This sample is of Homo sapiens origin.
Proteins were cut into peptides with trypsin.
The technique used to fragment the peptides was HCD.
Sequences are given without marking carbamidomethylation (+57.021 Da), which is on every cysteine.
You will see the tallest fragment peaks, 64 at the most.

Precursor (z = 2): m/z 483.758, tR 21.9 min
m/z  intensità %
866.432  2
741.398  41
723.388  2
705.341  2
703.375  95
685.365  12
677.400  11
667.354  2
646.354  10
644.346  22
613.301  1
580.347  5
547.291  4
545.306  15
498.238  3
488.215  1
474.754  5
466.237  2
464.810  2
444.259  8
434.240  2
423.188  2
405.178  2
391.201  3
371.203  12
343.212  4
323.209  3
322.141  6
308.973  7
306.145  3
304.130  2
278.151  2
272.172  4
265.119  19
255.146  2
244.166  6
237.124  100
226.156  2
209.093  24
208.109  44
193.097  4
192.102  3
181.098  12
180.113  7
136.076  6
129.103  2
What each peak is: 244.17: y2 | 391.20: y3 | 547.29: y5 | 644.35: y6 | 741.40: y7 | 371.20: y7^2+ | 129.10: y1-18 | 226.16: y2-18 | 237.12: y4-17^2+ | 580.35: y6-64 | 677.40: y7-64 | 208.11: b2-18 | 209.09: b2-17 | 306.15: b3-17 | 705.34: b7-18 | 474.75: parent-18^2+ | 498.24: internal-PPGVM[+15.9949]
Proposed peptides:
- QPPPGVM[+15.9949]PK [high, 99%]
Modifications: oxidation on M7
Bond coverage: 5 of 8
Protein: CCR4-NOT transcription complex subunit 1 (CNOT1, A5YKK6)
Protein's organism: Homo sapiens
Measured neutral mass: 965.501 Da
Residues whose order the peaks leave open: Q1-P2, G5-V6, P8-K9
Likely interfering peptide: TYGTTTAPR, 2+, precursor 484.25. Ions: 265.12: b2 | 272.17: y2 | 322.14: b3 | 343.21: y3 | 423.19: b4 | 444.26: y4 | 545.31: y5 | 646.35: y6 | 703.38: y7